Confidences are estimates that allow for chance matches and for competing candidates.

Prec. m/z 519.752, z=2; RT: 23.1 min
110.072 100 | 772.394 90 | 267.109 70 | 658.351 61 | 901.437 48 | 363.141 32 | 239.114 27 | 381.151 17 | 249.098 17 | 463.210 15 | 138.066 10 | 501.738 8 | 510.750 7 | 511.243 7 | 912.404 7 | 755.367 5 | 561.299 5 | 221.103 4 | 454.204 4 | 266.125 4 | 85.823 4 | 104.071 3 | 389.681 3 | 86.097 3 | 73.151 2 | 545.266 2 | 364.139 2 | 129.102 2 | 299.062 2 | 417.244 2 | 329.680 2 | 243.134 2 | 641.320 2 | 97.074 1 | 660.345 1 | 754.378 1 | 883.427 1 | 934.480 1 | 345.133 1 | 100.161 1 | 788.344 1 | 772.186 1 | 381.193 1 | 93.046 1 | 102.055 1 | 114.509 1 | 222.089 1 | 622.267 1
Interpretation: HENPGSREL
Confidence: confident
PTMs: none
Calculated monoisotopic mass: 1037.4890 Da
Share of listed intensity explained: 87%
Source protein: Myeloid leukemia factor 1 (MLF1, P58340)
Neutral mass: 1037.489 Da
Marked peaks: 86.097 = imm(L/I), 102.055 = imm(E), 110.072 = imm(H), 239.114 = a2, 243.134 = y2-H2O, 249.098 = b2-H2O, 267.109 = b2, 329.680 = y6^2, 363.141 = b3-H2O, 381.151 = b3, 389.681 = b7^2, 417.244 = y3, 454.204 = b8^2, 510.750 = p-H2O^2, 511.243 = p-NH3^2, 561.299 = y5, 641.320 = y6-NH3, 658.351 = y6, 754.378 = y7-H2O, 755.367 = y7-NH3, 772.394 = y7, 883.427 = y8-H2O, 901.437 = y8

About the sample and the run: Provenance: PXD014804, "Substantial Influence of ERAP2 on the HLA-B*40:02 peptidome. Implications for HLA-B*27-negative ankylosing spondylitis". Sample species: Homo sapiens. The sample: strain: HMy2.C1R transfected with HLA-B*40:02; material: B lymphoblastoid cells; extract: HLA class I-bound peptides (W6/32 immunoaffinity, acid elution). No digest: the peptides were measured without adding a protease. Instrument and fragmentation method: Q Exactive, HCD.